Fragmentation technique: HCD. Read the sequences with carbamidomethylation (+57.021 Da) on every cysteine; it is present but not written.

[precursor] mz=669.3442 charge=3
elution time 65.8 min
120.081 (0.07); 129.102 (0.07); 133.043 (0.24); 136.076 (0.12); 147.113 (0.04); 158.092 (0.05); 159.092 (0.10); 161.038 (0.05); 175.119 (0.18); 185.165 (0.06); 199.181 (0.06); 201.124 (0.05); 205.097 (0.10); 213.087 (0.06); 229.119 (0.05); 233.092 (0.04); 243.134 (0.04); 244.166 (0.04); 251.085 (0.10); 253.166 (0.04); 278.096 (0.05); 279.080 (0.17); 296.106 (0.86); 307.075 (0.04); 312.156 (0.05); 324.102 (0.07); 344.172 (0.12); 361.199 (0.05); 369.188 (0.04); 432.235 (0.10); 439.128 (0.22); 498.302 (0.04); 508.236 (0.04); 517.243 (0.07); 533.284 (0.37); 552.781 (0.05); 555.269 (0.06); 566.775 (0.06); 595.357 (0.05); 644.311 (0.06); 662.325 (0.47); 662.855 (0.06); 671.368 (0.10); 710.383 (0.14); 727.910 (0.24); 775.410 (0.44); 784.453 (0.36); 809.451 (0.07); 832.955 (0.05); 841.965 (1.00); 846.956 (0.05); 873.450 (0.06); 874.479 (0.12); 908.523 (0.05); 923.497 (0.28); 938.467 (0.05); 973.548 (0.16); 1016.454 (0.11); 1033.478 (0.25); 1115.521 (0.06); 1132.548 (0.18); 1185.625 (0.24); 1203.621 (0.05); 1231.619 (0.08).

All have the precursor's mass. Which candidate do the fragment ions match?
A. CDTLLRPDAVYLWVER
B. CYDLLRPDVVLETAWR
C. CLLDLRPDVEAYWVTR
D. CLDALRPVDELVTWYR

Answer: B

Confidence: confident
Assignments:
- a1, 133.043
- immonium Y, 136.076
- y1-NH3, 158.092
- immonium W, 159.092
- y1, 175.119
- internal DL-CO, 201.124
- internal PD, 213.087
- internal DL, 229.119
- internal LE, 243.134
- a2, 296.106
- internal PDV, 312.156
- b2, 324.102
- y2-NH3, 344.172
- y2, 361.199
- internal RPD, 369.188
- y3, 432.235
- b3, 439.128
- internal DLLR, 498.302
- b8-H2O 2+, 508.236
- b8 2+, 517.243
- y4, 533.284
- b9 2+, 566.775
- y5-H2O, 644.311
- y5, 662.325
- y11-NH3 2+, 662.855
- y11 2+, 671.368
- y12 2+, 727.910
- y6, 775.410
- y13 2+, 784.453
- y14-H2O 2+, 832.955
- y14 2+, 841.965
- y7, 874.479
- y15 2+, 923.497
- y8, 973.548
- b8-NH3, 1016.454
- b8, 1033.478
- b9-NH3, 1115.521
- b9, 1132.548
- y10, 1185.625
- a10, 1203.621
- b10, 1231.619